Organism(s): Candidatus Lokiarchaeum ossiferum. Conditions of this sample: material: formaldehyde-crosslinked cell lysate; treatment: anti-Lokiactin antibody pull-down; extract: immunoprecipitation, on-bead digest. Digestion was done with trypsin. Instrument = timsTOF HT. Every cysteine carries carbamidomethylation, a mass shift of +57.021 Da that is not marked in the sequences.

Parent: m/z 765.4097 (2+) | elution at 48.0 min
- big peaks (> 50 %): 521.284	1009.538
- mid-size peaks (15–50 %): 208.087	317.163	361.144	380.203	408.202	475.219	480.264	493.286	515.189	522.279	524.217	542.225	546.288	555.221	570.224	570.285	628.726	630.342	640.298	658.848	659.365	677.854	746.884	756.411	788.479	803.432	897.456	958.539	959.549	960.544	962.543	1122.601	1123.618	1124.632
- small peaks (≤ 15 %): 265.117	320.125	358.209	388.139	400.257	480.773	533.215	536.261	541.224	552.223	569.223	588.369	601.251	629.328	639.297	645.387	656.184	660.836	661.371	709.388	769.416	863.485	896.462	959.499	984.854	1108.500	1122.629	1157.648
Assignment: GGVGHILEYFGPGVK (0.90)
Monoisotopic mass: 1528.8038 Da | Error: +0.7 ppm | Bond coverage: 6 of 14 | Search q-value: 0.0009 | From protein: 3-isopropylmalate dehydratase large subunit (NEF87_000074, A0ABY6HMI2) | Location: 217-231 | Precursor neutral mass: 1528.805 Da | Order not shown by the fragments: G1-V3, E8-G11, P12-K15
Explained peaks:
y4+: 400.257
y8+: 896.462
y9+ +L: 1009.538
y10+ +I: 1122.629
y11++ +H: 630.342
y12++ +G: 658.848
b5+: 408.202
b6+ +I: 521.284
a5+: 380.203
a6+: 493.286
precursor-H2O++: 756.411